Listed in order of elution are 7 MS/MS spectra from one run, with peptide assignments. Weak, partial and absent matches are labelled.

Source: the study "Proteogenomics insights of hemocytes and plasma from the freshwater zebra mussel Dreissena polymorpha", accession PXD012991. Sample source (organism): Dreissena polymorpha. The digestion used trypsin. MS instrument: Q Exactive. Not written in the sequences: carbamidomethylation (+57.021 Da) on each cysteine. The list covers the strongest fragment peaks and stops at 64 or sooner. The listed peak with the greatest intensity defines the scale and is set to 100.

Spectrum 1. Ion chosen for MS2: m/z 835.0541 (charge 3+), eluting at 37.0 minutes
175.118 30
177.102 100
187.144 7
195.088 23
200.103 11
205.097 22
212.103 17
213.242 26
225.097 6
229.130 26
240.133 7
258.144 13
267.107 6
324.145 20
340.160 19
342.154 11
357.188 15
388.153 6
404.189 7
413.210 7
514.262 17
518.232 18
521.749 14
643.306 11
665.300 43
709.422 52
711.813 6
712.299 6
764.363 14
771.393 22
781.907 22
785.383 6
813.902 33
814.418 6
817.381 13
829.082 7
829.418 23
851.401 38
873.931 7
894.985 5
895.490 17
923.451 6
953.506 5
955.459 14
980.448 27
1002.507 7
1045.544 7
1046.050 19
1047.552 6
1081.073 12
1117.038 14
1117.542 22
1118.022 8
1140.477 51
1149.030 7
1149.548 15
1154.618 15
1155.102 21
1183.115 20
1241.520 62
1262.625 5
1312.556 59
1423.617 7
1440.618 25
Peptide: GFGGDSAYLSHM[Oxidation]NTYIKETHEK isolated at M+2 (fairly high)
Modifications: oxidation on M12 | Monoisotopic mass: 2500.1329 Da | Explained intensity: 21% | Backbone bonds with an ion: 10 of 21 | Residues whose order the peaks leave open: G1-F2, G3-A7, S10-M12, N13-T14, Y15-I16, H20-K22
Fragment ions: 177.102 a2, 205.097 b2, 258.144 y2-H2O, 413.210 y3, 514.262 y4, 643.306 y5, 771.393 y6, 785.383 y13-CH4SO^2, 817.381 y13^2, 873.931 y14^2, 955.459 y15^2, 1047.552 y8, 1149.030 y20^2, 1262.625 y10

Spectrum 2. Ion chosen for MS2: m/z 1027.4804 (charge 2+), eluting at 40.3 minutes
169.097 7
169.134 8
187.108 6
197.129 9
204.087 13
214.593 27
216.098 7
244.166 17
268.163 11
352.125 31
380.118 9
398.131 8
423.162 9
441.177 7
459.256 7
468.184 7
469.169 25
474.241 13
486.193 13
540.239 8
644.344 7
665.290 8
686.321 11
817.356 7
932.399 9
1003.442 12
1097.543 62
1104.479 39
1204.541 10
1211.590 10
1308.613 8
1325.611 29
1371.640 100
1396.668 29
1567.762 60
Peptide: GNGDAAPVPAVTADENDSQPK isolated at M+1 (fairly high)
Modifications: none | Monoisotopic mass: 2051.9396 Da | Explained intensity: 57% | Backbone bonds with an ion: 8 of 20 | Residues whose order the peaks leave open: G1-A6, P7-V8, P9-V11, E15-D17, S18-Q19, P20-K21
Fragment ions: 169.097 int. AP, 169.134 int. PV-CO, 197.129 int. PV, 216.098 int. SQ, 244.166 y2, 268.163 int. APV, 398.131 b5-NH3, 459.256 y4, 468.184 b6-H2O, 469.169 b6-NH3, 486.193 b6, 665.290 b8-NH3, 686.321 y13^2, 817.356 y7, 932.399 y8, 1003.442 y9, 1104.479 y10, 1371.640 y13, 1567.762 y15

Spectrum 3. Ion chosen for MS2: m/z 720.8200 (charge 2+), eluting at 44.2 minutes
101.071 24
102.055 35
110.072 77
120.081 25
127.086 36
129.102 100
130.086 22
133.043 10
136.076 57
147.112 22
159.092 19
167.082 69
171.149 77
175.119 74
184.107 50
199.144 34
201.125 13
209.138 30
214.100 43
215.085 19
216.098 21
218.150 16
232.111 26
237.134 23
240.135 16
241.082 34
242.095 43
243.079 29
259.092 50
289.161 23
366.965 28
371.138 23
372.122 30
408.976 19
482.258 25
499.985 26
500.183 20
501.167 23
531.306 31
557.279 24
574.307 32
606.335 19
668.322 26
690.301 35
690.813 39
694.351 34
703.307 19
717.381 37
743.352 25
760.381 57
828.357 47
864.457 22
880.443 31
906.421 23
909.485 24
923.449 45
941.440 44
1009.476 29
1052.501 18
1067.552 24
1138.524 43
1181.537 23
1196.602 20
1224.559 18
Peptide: QMEEYWNK[Carbamyl]NR (fairly high)
Modifications: carbamylation on K8 | Monoisotopic mass: 1439.6252 Da | Explained intensity: 32% | Backbone bonds with an ion: 7 of 9 | Residues whose order the peaks leave open: Q1-M2, N7-K8
Fragment ions: 101.071 a1, 102.055 E immonium, 136.076 Y immonium, 159.092 W immonium, 175.119 y1, 232.111 a2, 242.095 b2-H2O, 243.079 b2-NH3, 289.161 y2, 371.138 b3-H2O, 372.122 b3-NH3, 500.183 b4-H2O, 501.167 b4-NH3, 557.279 y4-NH3, 574.307 y4, 743.352 y5-NH3, 760.381 y5, 906.421 y6-NH3, 923.449 y6, 1052.501 y7, 1181.537 y8

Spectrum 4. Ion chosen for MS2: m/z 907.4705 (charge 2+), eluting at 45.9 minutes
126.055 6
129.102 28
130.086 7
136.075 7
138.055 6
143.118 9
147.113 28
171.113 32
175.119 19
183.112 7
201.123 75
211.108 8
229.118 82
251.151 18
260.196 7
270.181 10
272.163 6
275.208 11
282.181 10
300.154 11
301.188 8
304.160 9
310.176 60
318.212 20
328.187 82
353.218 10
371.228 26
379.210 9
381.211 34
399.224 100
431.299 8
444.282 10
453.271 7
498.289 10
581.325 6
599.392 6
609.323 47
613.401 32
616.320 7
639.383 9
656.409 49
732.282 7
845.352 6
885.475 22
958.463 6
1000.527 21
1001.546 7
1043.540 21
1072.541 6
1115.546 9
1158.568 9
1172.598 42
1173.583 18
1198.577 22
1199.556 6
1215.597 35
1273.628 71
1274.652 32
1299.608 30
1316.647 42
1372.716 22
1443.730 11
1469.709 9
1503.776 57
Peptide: EVVAVTGDGTNDGPALK[Carbamyl]K (fairly high)
Modifications: carbamylation on K17 | Monoisotopic mass: 1812.9218 Da | Explained intensity: 62% | Backbone bonds with an ion: 13 of 17 | Residues whose order the peaks leave open: E1-V2, G9-T10, N11-D12, P14-A15
Fragment ions: 129.102 y1-H2O, 130.086 y1-NH3, 143.118 int. VA-CO, 147.113 y1, 171.113 int. VA, 201.123 a2, 211.108 b2-H2O, 229.118 b2, 270.181 int. VVA, 272.163 int. AVT, 282.181 int. PAL, 301.188 y2-NH3, 310.176 b3-H2O, 318.212 y2, 328.187 b3, 371.228 a4, 381.211 b4-H2O, 399.224 b4, 431.299 y3, 498.289 b5, 581.325 b6-H2O, 599.392 y5, 639.383 y6-NH3, 656.409 y6, 885.475 y8, 1043.540 y10, 1158.568 y11, 1198.577 y12-NH3, 1215.597 y12, 1299.608 y13-NH3, 1316.647 y13, 1469.709 y15-NH3

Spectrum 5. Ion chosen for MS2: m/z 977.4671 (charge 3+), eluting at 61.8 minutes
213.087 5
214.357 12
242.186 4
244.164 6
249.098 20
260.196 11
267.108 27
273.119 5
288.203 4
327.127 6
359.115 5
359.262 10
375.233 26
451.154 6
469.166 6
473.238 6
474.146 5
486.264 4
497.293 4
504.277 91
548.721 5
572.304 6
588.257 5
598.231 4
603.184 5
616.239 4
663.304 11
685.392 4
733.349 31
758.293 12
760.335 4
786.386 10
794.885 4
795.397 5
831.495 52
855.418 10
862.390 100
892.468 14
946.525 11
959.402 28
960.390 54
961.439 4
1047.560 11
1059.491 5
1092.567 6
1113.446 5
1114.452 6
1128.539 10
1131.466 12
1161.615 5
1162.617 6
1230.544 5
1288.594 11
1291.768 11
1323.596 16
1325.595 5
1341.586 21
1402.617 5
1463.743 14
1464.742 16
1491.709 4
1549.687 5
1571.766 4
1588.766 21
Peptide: EHSDFKN[Deamidated]GNTPLPDNTNTDPEFVVLK isolated at M+1 (medium); else EHSDFKNGN[Deamidated]TPLPDNTNTDPEFVVLK isolated at M+1 (very low)
Fragment ions for the first candidate: 242.186 y2-H2O, 249.098 b2-H2O, 260.196 y2, 267.108 b2, 273.119 int. GNT, 327.127 int. PDN, 359.262 y3, 451.154 b4-H2O, 469.166 b4, 473.238 int. PEFV, 572.304 y10-H2O^2, 598.231 b5-H2O, 616.239 b5, 685.392 int. PEFVVL, 786.386 y14-NH3^2, 794.885 y14^2, 831.495 y7, 946.525 y8, 1047.560 y9, 1113.446 b10-H2O, 1114.452 b10-NH3, 1131.466 b10, 1161.615 y10, 1162.617 y10+i, 1323.596 b12-H2O, 1341.586 b12, 1491.709 y13, 1571.766 y14-NH3, 1588.766 y14

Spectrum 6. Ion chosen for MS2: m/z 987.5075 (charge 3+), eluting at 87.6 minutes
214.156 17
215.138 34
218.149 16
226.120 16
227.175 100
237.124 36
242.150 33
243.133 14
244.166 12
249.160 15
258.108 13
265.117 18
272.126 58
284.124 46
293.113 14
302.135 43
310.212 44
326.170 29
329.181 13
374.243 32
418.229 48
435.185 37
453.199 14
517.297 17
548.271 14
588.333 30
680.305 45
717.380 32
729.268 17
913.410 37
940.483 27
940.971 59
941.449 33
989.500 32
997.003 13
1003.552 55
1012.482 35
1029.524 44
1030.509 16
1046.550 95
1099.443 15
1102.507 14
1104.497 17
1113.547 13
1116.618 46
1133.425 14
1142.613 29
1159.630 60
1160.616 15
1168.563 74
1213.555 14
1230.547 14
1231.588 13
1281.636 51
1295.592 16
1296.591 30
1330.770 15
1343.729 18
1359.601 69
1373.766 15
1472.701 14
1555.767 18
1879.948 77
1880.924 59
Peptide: TSTYIVDSVLPLDSWLGVVCFDEKSK isolated at M+2 (fairly high)
Modifications: only the fixed ones | Monoisotopic mass: 2957.4732 Da | Explained intensity: 34% | Backbone bonds with an ion: 8 of 25 | Residues whose order the peaks leave open: T1-Y4, I5-S8, P11-W15, G17-V18, C20-K26
Fragment ions: 272.126 b3-H2O, 284.124 int. VDS-H2O, 302.135 int. VDS, 310.212 int. VLP, 326.170 int. PLD, 435.185 b4-H2O, 453.199 b4, 548.271 b5-H2O, 913.410 y7, 940.483 y16^2, 997.003 y17^2, 1012.482 y8, 1046.550 y18^2, 1168.563 y10, 1281.636 y11, 1879.948 y16

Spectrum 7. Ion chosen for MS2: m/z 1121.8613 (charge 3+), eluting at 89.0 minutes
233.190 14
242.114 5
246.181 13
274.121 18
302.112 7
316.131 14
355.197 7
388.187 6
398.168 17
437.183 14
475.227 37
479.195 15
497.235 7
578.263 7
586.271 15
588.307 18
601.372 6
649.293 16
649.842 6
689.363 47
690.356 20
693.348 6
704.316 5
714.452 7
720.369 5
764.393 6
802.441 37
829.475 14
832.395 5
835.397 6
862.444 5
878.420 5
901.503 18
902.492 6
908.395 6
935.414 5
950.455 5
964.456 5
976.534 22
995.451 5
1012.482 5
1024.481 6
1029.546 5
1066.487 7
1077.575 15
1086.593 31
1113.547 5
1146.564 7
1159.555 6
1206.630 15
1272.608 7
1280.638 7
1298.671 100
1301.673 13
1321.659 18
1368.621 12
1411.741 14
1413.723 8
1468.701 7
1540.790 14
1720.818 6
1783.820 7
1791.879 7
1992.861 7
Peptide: TGTICAIDYAWDVLGSGNM[Oxidation]DETFDLNQIVK isolated at M+1 (fairly high)
Modifications: oxidation on M19 | Monoisotopic mass: 3361.5483 Da | Explained intensity: 21% | Backbone bonds with an ion: 13 of 29 | Residues whose order the peaks leave open: T1-D8, W11-L14, G15-N18, N26-I28, V29-K30
Fragment ions: 242.114 b3-H2O, 246.181 y2, 355.197 b4-H2O, 586.271 b6-H2O, 601.372 y5, 714.452 y6, 829.475 y7, 832.395 b8, 976.534 y8, 995.451 b9, 1066.487 b10, 1077.575 y9, 1206.630 y10, 1321.659 y11, 1468.701 y12, 1783.820 y16